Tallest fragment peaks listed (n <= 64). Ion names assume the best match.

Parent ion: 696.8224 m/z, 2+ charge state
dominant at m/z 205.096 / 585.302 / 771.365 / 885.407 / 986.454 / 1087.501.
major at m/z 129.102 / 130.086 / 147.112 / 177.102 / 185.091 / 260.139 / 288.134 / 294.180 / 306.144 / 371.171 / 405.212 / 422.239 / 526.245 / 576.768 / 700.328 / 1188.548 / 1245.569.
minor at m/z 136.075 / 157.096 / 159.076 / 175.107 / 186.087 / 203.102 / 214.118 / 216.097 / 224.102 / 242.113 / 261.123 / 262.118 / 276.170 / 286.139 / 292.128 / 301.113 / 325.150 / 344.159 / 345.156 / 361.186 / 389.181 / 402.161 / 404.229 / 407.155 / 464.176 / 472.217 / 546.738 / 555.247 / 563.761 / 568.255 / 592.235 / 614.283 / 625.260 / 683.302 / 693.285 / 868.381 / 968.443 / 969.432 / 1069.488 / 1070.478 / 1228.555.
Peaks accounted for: 147.112 -> y1 +K, 294.180 -> y2 +F, 422.239 -> y3 +Q, 585.302 -> y4 +Y, 700.328 -> y5 +D, 771.365 -> y6 +A, 885.407 -> y7 +N, 986.454 -> y8 +T, 1087.501 -> y9 +T, 1188.548 -> y10 +T, 1245.569 -> y11 +G, 205.096 -> b2 +FG, 306.144 -> b3 +T, 129.102 -> y1-H2O, 130.086 -> y1-NH3, 276.170 -> y2-H2O, 404.229 -> y3-H2O, 405.212 -> y3-NH3, 683.302 -> y5-NH3, 868.381 -> y7-NH3, 968.443 -> y8-H2O, 969.432 -> y8-NH3, 1069.488 -> y9-H2O, 1070.478 -> y9-NH3, 1228.555 -> y11-NH3, 614.283 -> y11-H2O 2+, 288.134 -> b3-H2O, 389.181 -> b4-H2O, 177.102 -> a2, 159.076 -> GT internal, 175.107 -> TT-CO internal, 185.091 -> TT-H2O internal, 186.087 -> NA internal, 203.102 -> TT internal, 216.097 -> TN internal, 292.128 -> YQ internal, 301.113 -> NAD internal, 402.161 -> TNAD internal, 407.155 -> DYQ internal, 464.176 -> NADY internal, 136.075 -> imm(Y)
Sequence: FGTTTNADYQFK
Conf.: 0.99
Modifications: none; Explained intensity: 83%; Bond coverage: 11 of 11; From protein: Hypothetical lipoprotein (Fjoh_4720, A5FAP7)

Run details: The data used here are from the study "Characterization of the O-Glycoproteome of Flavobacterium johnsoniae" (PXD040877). The sample under study is from Flavobacterium johnsoniae UW101. The digesting enzyme was trypsin. Acquisition instrument: Orbitrap Fusion Lumos.